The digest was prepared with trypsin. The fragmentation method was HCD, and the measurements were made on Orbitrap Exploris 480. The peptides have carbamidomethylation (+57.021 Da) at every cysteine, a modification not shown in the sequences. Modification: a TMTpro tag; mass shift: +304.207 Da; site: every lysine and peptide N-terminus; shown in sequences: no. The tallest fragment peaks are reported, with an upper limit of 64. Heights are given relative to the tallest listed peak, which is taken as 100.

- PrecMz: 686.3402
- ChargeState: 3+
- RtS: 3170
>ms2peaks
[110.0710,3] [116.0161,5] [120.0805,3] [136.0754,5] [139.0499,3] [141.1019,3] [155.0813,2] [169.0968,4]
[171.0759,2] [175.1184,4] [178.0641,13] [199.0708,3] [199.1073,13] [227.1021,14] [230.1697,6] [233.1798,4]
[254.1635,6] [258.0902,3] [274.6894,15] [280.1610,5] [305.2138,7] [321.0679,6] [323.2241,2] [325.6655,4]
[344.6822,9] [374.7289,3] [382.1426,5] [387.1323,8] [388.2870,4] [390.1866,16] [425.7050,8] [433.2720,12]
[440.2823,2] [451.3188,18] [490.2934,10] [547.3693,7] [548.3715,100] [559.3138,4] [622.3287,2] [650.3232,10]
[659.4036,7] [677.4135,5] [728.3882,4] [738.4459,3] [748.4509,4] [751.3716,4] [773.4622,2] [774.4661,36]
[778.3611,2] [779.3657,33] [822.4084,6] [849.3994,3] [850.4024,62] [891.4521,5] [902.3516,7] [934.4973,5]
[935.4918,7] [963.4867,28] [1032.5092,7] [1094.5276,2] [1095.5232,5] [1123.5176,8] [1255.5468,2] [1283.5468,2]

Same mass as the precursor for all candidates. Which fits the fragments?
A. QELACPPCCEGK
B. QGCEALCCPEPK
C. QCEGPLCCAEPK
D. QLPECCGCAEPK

QGCEALCCPEPK (B).

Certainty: high, 99%
Fragment ions: y1+ (451.32); y2+ (548.37); y2++ (274.69); y3+ (677.41); y4+ (774.47); y5+ (934.50); y6+ (1094.53); b1+ (433.27); b2+ (490.29); b3+ (650.32); b4+ (779.37); b5+ (850.40); b6+ (963.49); b7+ (1123.52); b8+ (1283.55); y3-H2O+ (659.40); a3+ (622.33); a4+ (751.37); a5+ (822.41); a6+ (935.49); a7+ (1095.52); a8+ (1255.55); int. PE-CO (199.11); int. PE (227.10); int. CP (258.09); int. CC (321.07); int. CPE (387.13); intact tag (305.21)